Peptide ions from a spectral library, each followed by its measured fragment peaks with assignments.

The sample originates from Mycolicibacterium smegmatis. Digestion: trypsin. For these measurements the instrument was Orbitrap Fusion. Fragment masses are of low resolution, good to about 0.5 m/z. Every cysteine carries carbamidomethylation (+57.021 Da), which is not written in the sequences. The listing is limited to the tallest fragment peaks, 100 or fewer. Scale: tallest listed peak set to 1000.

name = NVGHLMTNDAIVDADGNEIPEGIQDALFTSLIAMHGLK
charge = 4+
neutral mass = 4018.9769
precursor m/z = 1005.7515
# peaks
147.2,40(y1) 172.1,40 173.0,32 185.2,66 186.1,71(a2)
187.1,90 195.1,32 199.2,59 213.2,60 214.1,42
215.1,87 216.1,48 227.1,106 244.1,103 284.1,249
285.1,42 287.1,57 301.1,118 302.0,73 308.2,48
317.2,84(y3) 369.2,209 371.2,53 397.2,200 398.2,61
399.2,76 408.2,74(b4) 414.3,80 416.2,109 454.3,213(y4)
487.2,97 491.9,349(b9++) 513.5,61 518.4,96 521.3,114(b5)
525.4,122 527.2,130(b10++) 527.9,117 584.0,128(b11++) 585.2,177(y5)
586.2,59(y5 isotope) 602.2,120 603.1,64 640.4,136 641.4,71
652.3,110(b6) 653.3,61(b6 isotope) 656.4,163(y6) 657.3,87(y6 isotope) 684.4,61
701.2,64 711.2,66 712.4,40 753.4,77(b7) 769.4,151(y7)
770.4,104 771.3,39 796.4,47 806.3,43 824.4,106
825.5,37 840.5,43 867.1,59 869.6,44(b17++) 882.4,39(y8)
883.5,65 908.3,134 934.3,90 935.1,77 948.6,66
969.5,105(y9) 971.4,74 982.5,146(b9) 1021.3,1000(y19++) 1022.2,786
1023.1,150 1053.4,380(b10) 1054.5,312(b10 isotope) 1070.6,168(y10) 1077.9,190(y20++)
1078.7,148 1138.6,46 1139.5,41 1149.6,39 1150.5,48
1166.6,251(b11) 1167.5,205(b11 isotope) 1168.6,103 1217.6,130(y11) 1218.7,157(y23-H2O++)
1219.7,94 1220.9,34 1265.6,86(b12) 1266.7,93 1267.7,31
1268.6,34 1330.7,73(y12) 1331.7,88 1332.8,43 1402.8,38
//
Reliability: secure

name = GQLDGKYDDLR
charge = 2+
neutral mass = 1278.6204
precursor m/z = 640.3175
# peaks
129.2,382 130.1,108 136.0,152(imm(Y)) 141.0,84 143.1,80
147.1,143 152.1,136 157.1,54(y1-H2O) 158.1,58 159.1,161
169.0,418(b2-NH3) 173.0,91 175.1,271(y1) 176.1,56 185.4,45
186.1,712(b2) 187.1,106 195.1,342 196.1,59 197.2,40
201.9,78 212.2,98 214.2,52 215.1,104 225.0,65
226.0,37 227.2,69 228.2,50 229.1,57 230.1,912
231.1,209 242.1,66 246.2,103 247.1,47 272.1,102
283.2,90 288.2,1000(y2) 289.2,172 299.1,85(b3) 300.1,118
323.9,78 343.2,197 344.3,74 366.2,83 396.8,105
403.2,152(y3) 414.2,219(b4) 415.5,102 418.5,109 444.1,117
474.2,142 490.9,121 492.0,287 493.2,158 497.1,137
518.2,148(y4) 527.1,132 547.7,261 574.1,93 577.7,156
579.3,235 580.1,98 605.5,95 631.9,196 680.3,214
681.4,295(y5) 682.5,145(y5 isotope) 694.2,92 751.3,182 752.3,75
753.3,40 793.6,48 807.3,136 808.4,42 810.2,72
811.1,67 823.8,57 839.0,50 863.3,55 866.4,205(y7)
867.4,135(y7 isotope) 868.6,44 891.5,67 920.2,91 933.5,97
937.5,229 938.5,87 964.4,79 976.5,75 981.5,462(y8)
982.4,212(y8 isotope) 992.4,40(b9) 1004.5,121 1022.4,44 1042.5,53
1050.6,111 1051.5,83 1094.6,208(y9) 1095.5,118(y9 isotope) 1107.6,52
//
Reliability: secure

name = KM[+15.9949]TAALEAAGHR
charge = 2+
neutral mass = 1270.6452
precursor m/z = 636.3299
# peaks
129.2,402 130.1,128 147.2,57 155.0,116 156.0,54
166.2,61 167.1,74 169.1,133 175.2,638(y1) 177.1,91
184.1,88 192.0,51 193.1,83 194.1,63 197.3,53
201.2,55 203.1,51 212.2,534 216.1,92 219.2,53
221.2,164 226.0,77 231.1,100 237.9,71 239.2,56
245.2,95 257.1,98 258.1,192(b2-H2O) 262.2,116 314.3,129
315.0,136 320.1,112 327.0,134 332.5,108 341.1,187
366.8,154 375.0,123 384.2,111 385.5,156 398.4,122
412.3,123 425.5,115 450.0,138 471.1,231 477.5,187
486.3,191 489.8,330 511.3,283(y5) 523.4,258 537.4,141
558.3,172 567.4,234 602.5,410 604.2,1000 608.8,348
614.6,729 627.6,298(precursor-H2O++) 640.4,464(y6) 666.5,233 668.3,209
680.7,185 697.4,287 741.5,80 742.3,162 750.3,168
751.4,75 753.4,324(y7) 755.0,86 759.5,89 795.5,79
807.1,127 812.4,68 814.6,62 815.3,78 824.4,456(y8)
825.6,83 870.5,203 875.3,52 886.5,69(b9-NH3) 895.5,736(y9)
896.6,158(y9 isotope) 902.3,52 907.6,89 952.4,80 955.5,62
978.5,61(y10-H2O) 981.4,57 996.6,992(y10) 997.5,281(y10 isotope) 998.5,79
1024.4,54 1079.6,380(b11-H2O) 1080.6,218 1098.5,79 1126.6,83(y11-NH3)
1127.3,59 1143.5,223(y11) 1144.7,124 1160.4,53 1186.5,58
//
Reliability: secure

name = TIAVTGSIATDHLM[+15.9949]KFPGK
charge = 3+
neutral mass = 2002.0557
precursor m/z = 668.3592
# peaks
129.1,135(y1-H2O) 130.1,56 141.1,29 143.1,74 147.1,72(y1)
157.1,34 159.1,64 169.1,52 171.1,73 173.1,49
175.1,64 183.1,29 184.1,31 187.2,1000(a2) 188.1,129
199.1,48 200.1,31 201.1,73 204.1,48(y2) 211.1,43
213.2,35 215.2,299(b2) 216.1,36 225.1,41 229.2,36
235.1,30 239.1,45 240.1,42 242.1,26 243.3,35
286.1,218(b3) 287.1,44 301.2,329(y3) 302.1,64 312.1,68
341.1,65 341.9,93 356.2,82 358.4,69 359.1,87
360.0,122 411.4,47 412.3,32 413.2,37 423.1,30
429.2,46 430.3,72 448.3,64(y4) 473.8,47 476.3,34
487.4,34 500.2,38 510.3,33 511.2,38 526.8,43
553.9,45 569.6,36 578.2,35 590.1,42 592.5,52
599.0,48 601.1,39 619.3,60 655.6,54 659.5,49
677.3,48 678.3,82(y12-H2O++) 679.2,55 700.5,54 727.5,35
755.6,43 760.1,91 778.7,78 792.7,44 801.2,44
810.0,80(y15++) 811.1,68 836.2,52 862.6,40 863.7,69
878.5,52 879.5,45 895.1,88(y17++) 896.3,127 925.5,52
931.3,39 947.8,28 960.6,29 971.6,26 973.6,46(y8)
1024.5,40 1037.6,33 1043.1,30 1047.5,44 1062.7,26
1108.4,37 1190.8,25 1196.6,29 1261.7,32 1302.6,25
//
Reliability: secure